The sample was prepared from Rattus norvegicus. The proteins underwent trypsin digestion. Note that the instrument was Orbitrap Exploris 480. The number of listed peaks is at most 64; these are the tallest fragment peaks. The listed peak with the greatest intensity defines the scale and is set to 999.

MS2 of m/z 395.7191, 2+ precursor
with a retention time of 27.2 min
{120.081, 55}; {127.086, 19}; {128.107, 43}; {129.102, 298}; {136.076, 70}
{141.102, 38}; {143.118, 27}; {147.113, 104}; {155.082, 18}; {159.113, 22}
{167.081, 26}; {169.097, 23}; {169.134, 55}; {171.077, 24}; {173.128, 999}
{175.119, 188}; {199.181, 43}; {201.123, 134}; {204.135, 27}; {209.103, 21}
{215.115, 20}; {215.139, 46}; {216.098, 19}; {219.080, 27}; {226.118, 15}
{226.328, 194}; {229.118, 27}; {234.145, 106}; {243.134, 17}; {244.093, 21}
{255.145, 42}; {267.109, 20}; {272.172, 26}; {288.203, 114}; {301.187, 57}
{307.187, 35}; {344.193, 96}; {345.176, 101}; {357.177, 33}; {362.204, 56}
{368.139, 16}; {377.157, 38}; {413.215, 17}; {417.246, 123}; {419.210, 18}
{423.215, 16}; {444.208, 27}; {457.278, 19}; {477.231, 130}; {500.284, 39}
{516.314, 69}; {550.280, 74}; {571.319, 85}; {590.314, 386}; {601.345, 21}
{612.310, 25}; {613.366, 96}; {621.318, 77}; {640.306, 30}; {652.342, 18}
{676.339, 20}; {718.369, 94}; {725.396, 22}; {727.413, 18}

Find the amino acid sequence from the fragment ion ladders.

The precursor, m/z 395.7191 with charge state 2+, has neutral mass 789.424 Da.

y series, read from the C-terminus, beginning at water plus a proton (19.018):
y1 147.113: +128.095 = K
y2 234.145: +87.032 = S
y3 362.204: +128.059 = Q
y4 477.231: +115.027 = D
y5 590.314: +113.083 = L/I
From the last y ion to the intact peptide (MH+): 200.12 = perhaps L/I + S, or T + V (order unknown)

Putting the steps together: <gap 200.12>LDQSK. This is not a full sequence. Leu and Ile weigh the same, so both are written L.

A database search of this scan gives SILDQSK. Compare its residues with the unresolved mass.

200.12 = SI (calculated 200.116)
Whole peptide: calculated 789.423 Da, measured 789.424.

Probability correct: 0.98
What each peak is:
y1-H2O+	129.102
y1+	147.113
a2+	173.128
b2+	201.123
int. QS	216.098
int. LD	229.118
y2+	234.145
int. DQ	244.093
y3-H2O+	344.193
y3-NH3+	345.176
int. LDQ	357.177
y3+	362.204
int. LDQS	444.208
y4+	477.231
y5+	590.314